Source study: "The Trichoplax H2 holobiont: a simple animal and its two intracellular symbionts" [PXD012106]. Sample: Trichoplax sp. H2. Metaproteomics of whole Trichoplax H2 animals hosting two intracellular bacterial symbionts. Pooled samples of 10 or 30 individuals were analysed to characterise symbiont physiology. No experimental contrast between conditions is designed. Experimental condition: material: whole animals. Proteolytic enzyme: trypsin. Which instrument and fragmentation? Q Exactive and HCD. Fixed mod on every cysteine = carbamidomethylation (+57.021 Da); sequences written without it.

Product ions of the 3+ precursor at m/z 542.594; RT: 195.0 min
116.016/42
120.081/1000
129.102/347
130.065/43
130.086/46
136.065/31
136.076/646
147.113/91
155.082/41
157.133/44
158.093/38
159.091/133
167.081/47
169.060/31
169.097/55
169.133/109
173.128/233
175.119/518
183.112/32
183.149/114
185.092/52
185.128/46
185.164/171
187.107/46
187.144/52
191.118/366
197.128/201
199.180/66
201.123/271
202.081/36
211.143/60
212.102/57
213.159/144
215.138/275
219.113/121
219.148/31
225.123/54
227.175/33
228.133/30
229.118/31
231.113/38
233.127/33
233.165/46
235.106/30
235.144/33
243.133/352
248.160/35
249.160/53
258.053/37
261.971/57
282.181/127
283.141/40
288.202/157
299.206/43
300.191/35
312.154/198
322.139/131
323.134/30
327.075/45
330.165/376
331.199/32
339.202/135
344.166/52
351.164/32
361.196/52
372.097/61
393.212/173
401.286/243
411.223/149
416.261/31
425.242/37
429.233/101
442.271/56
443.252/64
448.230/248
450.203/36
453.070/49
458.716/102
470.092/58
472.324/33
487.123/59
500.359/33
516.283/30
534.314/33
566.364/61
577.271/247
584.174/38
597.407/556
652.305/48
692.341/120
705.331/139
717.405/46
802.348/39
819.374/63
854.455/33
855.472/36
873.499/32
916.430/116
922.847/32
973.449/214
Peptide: AFTGYLGPNQESWR, very strong, 99%
PTMs: none
Elemental formula: C74H104N20O22
Calculated monoisotopic mass: 1624.7634 Da
Backbone bonds with an ion: 9 of 13
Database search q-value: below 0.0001
Peak identities: 120.081: Imm-F | 136.076: Imm-Y | 158.093: y1-NH3 | 159.091: Imm-W | 175.119: y1 | 191.118: a2 | 219.113: b2 | 322.139: int TGY | 361.196: y2 | 448.230: y3 | 450.203: y7-NH3^2 | 458.716: y7^2 | 577.271: y4 | 692.341: b7-H2O | 705.331: y5 | 802.348: y6-NH3 | 819.374: y6 | 916.430: y7 | 973.449: y8